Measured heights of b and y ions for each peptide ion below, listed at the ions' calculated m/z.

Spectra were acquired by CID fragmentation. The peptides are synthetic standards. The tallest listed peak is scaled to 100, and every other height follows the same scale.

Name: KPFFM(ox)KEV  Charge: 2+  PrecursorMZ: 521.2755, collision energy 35
(226.155,15) = b2; (247.129,3) = y2; (334.167,1) = b5++; (373.223,5) = b3
(375.224,4) = y3; (398.215,10) = b6++; (408.702,2) = y6++; (457.228,29) = y7++
(462.736,100) = b7++; (667.327,11) = b5; (669.328,10) = y5; (795.422,31) = b6
(816.396,19) = y6; (913.449,32) = y7; (924.465,2) = b7

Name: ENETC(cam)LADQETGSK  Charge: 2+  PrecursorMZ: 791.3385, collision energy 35
(234.145,1) = y2; (244.093,1) = b2; (291.166,8) = y3; (373.135,4) = b3
(392.214,15) = y4; (474.183,3) = b4; (521.257,15) = y5; (554.751,2) = y10++
(605.274,10) = y11++; (634.214,6) = b5; (649.315,23) = y6; (669.796,3) = y12++
(726.817,3) = y13++; (747.298,17) = b6; (764.342,100) = y7; (818.335,14) = b7
(835.379,93) = y8; (933.362,8) = b8; (948.463,44) = y9; (1061.420,5) = b9
(1108.494,37) = y10; (1190.463,6) = b10; (1209.542,24) = y11; (1291.511,5) = b11
(1338.584,6) = y12; (1348.532,1) = b12; (1435.564,3) = b13; (1452.627,1) = y13

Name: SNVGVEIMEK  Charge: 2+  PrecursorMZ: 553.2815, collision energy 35
(202.082,32) = b2; (276.155,3) = y2; (301.151,20) = b3; (325.165,1) = y5++
(358.172,4) = b4; (374.699,1) = y6++; (403.210,1) = y7++; (407.196,10) = y3
(452.744,7) = y8++; (457.241,13) = b5; (509.766,2) = y9++; (520.280,9) = y4
(586.283,3) = b6; (649.323,50) = y5; (699.367,4) = b7; (748.391,16) = y6
(805.412,100) = y7; (830.408,2) = b8; (904.481,36) = y8; (959.450,3) = b9
(1018.524,1) = y9

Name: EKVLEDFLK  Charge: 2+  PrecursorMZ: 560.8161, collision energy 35
(235.652,1) = b4++; (258.145,7) = b2; (260.197,3) = y2; (261.650,1) = y4++
(300.174,1) = b5++; (326.171,1) = y5++; (357.213,21) = b3; (357.687,21) = b6++
(382.713,1) = y6++; (407.265,33) = y3; (432.247,1) = y7++; (470.297,5) = b4
(487.763,2) = b8++; (522.292,35) = y4; (599.340,5) = b5; (651.335,49) = y5
(714.367,13) = b6; (764.419,85) = y6; (861.435,2) = b7; (863.487,100) = y7
(974.519,8) = b8; (991.582,1) = y8

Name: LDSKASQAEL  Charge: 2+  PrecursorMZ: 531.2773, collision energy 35
(229.118,19) = b2; (258.145,4) = b5++; (261.145,10) = y2; (316.150,5) = b3
(332.182,12) = y3; (365.690,2) = b7++; (401.209,13) = b8++; (417.222,10) = y8++
(444.245,14) = b4; (460.240,10) = y4; (465.730,100) = b9++; (474.735,43) = y9++
(515.282,14) = b5; (547.272,5) = y5; (602.314,11) = b6; (618.309,11) = y6
(730.373,33) = b7; (746.404,5) = y7; (801.410,46) = b8; (833.436,43) = y8
(930.453,41) = b9; (948.463,7) = y9

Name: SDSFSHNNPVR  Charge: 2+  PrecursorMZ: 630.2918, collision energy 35
(203.066,2) = b2; (274.187,1) = y2; (290.098,4) = b3; (300.167,1) = y5++
(331.132,1) = b6++; (368.696,9) = y6++; (371.240,21) = y3; (388.154,1) = b7++
(412.212,13) = y7++; (437.167,2) = b4; (445.175,1) = b8++; (485.283,27) = y4
(485.746,27) = y8++; (493.702,1) = b9++; (524.199,2) = b5; (529.262,100) = y9++
(543.236,1) = b10++; (586.776,5) = y10++; (599.326,36) = y5; (661.258,7) = b6
(736.385,29) = y6; (775.301,10) = b7; (823.417,36) = y7; (889.344,16) = b8
(970.485,5) = y8; (986.396,1) = b9; (1057.517,4) = y9; (1085.465,10) = b10

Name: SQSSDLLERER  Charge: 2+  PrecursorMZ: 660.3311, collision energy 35
(216.098,49) = b2; (303.130,82) = b3; (304.162,60) = y2; (351.698,14) = y5++
(460.263,100) = y3; (465.754,18) = y7++; (505.189,34) = b5; (508.754,4) = b9++
(552.786,26) = y9++; (573.275,70) = b10++; (589.305,18) = y4; (616.815,23) = y10++
(618.273,32) = b6; (702.389,15) = y5; (731.357,9) = b7; (815.473,62) = y6
(860.400,9) = b8; (930.500,7) = y7; (1016.501,11) = b9; (1017.532,33) = y8
(1104.564,5) = y9; (1145.543,39) = b10

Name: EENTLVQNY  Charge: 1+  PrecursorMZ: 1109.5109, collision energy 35
(373.135,4) = b3; (424.183,26) = y3; (474.183,4) = b4; (523.251,45) = y4
(587.267,37) = b5; (636.335,13) = y5; (686.336,100) = b6; (737.383,15) = y6
(814.394,54) = b7; (851.426,18) = y7; (928.437,62) = b8; (980.468,1) = y8

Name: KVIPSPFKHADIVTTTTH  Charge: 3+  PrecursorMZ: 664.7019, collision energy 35
(228.171,1) = b2; (230.114,1) = y4++; (257.124,2) = y2; (263.173,1) = b5++
(311.700,1) = b6++; (330.172,1) = y6++; (341.255,9) = b3; (358.172,2) = y3
(385.234,1) = b7++; (438.307,1) = b4; (444.227,1) = y8++; (449.281,1) = b8++
(459.220,2) = y4; (479.746,1) = y9++; (517.811,1) = b9++; (525.340,1) = b5
(548.275,11) = y10++; (553.329,6) = b10++; (560.267,8) = y5; (610.843,9) = b11++
(612.323,2) = y11++; (622.392,4) = b6; (659.336,1) = y6; (667.385,1) = b12++
(685.857,1) = y12++; (716.919,9) = b13++; (734.383,10) = y13++; (767.443,4) = b14++
(769.461,6) = b7; (772.420,7) = y7; (777.899,5) = y14++; (817.967,15) = b15++
(826.426,100) = y15++; (868.491,4) = b16++; (882.968,36) = y16++; (887.447,8) = y8
(897.556,9) = b8; (919.015,14) = b17++; (932.502,23) = y17++; (958.484,7) = y9
(1034.615,1) = b9; (1095.543,5) = y10; (1105.652,1) = b10; (1220.679,1) = b11
(1223.638,1) = y11; (1333.763,1) = b12; (1370.706,1) = y12; (1432.831,1) = b13
(1467.759,1) = y13; (1554.791,1) = y14; (1651.844,1) = y15; (1735.974,1) = b16

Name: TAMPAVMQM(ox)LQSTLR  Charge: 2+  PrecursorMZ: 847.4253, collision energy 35
(288.203,1) = y2; (304.133,1) = b3; (389.251,2) = y3; (401.185,1) = b4
(472.222,1) = b5; (476.283,15) = y4; (562.284,1) = y9++; (571.291,6) = b6
(604.341,9) = y5; (611.818,1) = y10++; (647.336,1) = y11++; (695.863,100) = y12++
(702.331,2) = b7; (717.425,6) = y6; (761.383,42) = y13++; (796.901,1) = y14++
(830.390,4) = b8; (864.461,3) = y7; (977.425,5) = b9; (992.519,6) = y8
(1090.509,6) = b10; (1123.560,15) = y9; (1218.568,13) = b11; (1222.628,4) = y10
(1293.665,1) = y11; (1305.600,2) = b12; (1390.718,8) = y12; (1406.648,1) = b13
(1519.732,1) = b14; (1521.759,1) = y13; (1592.796,1) = y14

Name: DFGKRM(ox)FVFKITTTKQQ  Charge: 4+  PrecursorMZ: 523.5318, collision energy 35
(147.076,1) = y1; (202.112,1) = b5+++; (202.119,1) = y3++; (251.123,1) = b6+++
(252.642,1) = y4++; (263.103,9) = b2; (275.135,6) = y2; (300.146,1) = b7+++
(302.664,2) = b5++; (303.166,5) = y5++; (316.522,1) = y8+++; (320.124,2) = b3
(333.169,1) = b8+++; (353.690,3) = y6++; (365.545,1) = y9+++; (376.181,3) = b6++
(382.192,1) = b9+++; (398.568,1) = y10+++; (403.230,11) = y3; (410.232,7) = y7++
(424.890,5) = b10+++; (447.591,8) = y11+++; (449.716,6) = b7++; (462.585,30) = b11+++
(474.280,15) = y8++; (496.267,43) = b12+++; (496.602,43) = y12+++; (504.278,52) = y4
(529.950,4) = b13+++; (547.814,11) = y9++; (548.636,12) = y13+++; (572.784,14) = b9++
(591.334,11) = y14+++; (597.348,9) = y10++; (605.325,100) = y5; (606.331,36) = b15+++
(636.832,42) = b10++; (649.017,16) = b16+++; (659.364,6) = y16+++; (670.882,17) = y11++
(693.374,28) = b11++; (706.373,40) = y6; (743.897,3) = b12++; (744.400,6) = y12++
(751.356,1) = b6; (794.421,4) = b13++; (819.457,8) = y7; (822.451,2) = y13++
(844.945,3) = b14++; (886.498,1) = y14++; (898.424,1) = b7; (908.993,12) = b15++
(947.552,1) = y8; (997.492,2) = b8; (1094.620,1) = y9; (1144.561,1) = b9
(1193.689,1) = y10; (1272.656,1) = b10; (1385.740,1) = b11

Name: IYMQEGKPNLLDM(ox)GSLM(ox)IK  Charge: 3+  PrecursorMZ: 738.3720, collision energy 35
(260.197,5) = y2; (277.155,18) = b2; (304.178,1) = y5++; (406.206,3) = y7++
(407.232,6) = y3; (408.195,5) = b3; (463.720,6) = y8++; (474.236,1) = b8++
(520.262,9) = y9++; (520.316,9) = y4; (531.258,1) = b9++; (536.254,6) = b4
(576.804,3) = y10++; (587.800,5) = b10++; (607.348,7) = y5; (664.370,16) = y6
(665.296,22) = b5; (682.352,16) = y12++; (701.855,14) = b12++; (722.318,8) = b6
(774.910,59) = y14++; (775.373,59) = b13++; (811.405,12) = y7; (839.431,40) = y15++
(850.413,8) = b7; (903.460,34) = y16++; (903.942,34) = b16++; (926.432,32) = y8
(968.981,100) = y17++; (977.460,5) = b17++; (1034.002,7) = b18++; (1039.516,8) = y9
(1050.512,8) = y18++; (1061.508,2) = b9; (1174.593,5) = b10; (1266.643,1) = y11
(1287.677,4) = b11; (1363.696,1) = y12; (1402.703,1) = b12; (1549.739,1) = b13

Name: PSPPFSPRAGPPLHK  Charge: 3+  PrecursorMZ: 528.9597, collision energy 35
(185.092,5) = b2; (199.132,1) = y3++; (282.145,1) = b3; (284.172,1) = y2
(296.184,1) = y5++; (324.695,1) = y6++; (360.214,1) = y7++; (379.198,1) = b4
(397.256,1) = y3; (433.730,1) = b8++; (438.264,1) = y8++; (469.248,2) = b9++
(486.791,1) = y9++; (494.309,1) = y4; (497.759,1) = b10++; (546.285,1) = b11++
(591.361,1) = y5; (594.812,1) = b12++; (603.841,1) = y11++; (613.298,1) = b6
(648.383,1) = y6; (651.354,2) = b13++; (652.367,17) = y12++; (700.893,100) = y13++
(719.420,1) = y7; (719.883,5) = b14++; (744.410,16) = y14++; (937.489,1) = b9
(972.574,1) = y9; (1206.674,1) = y11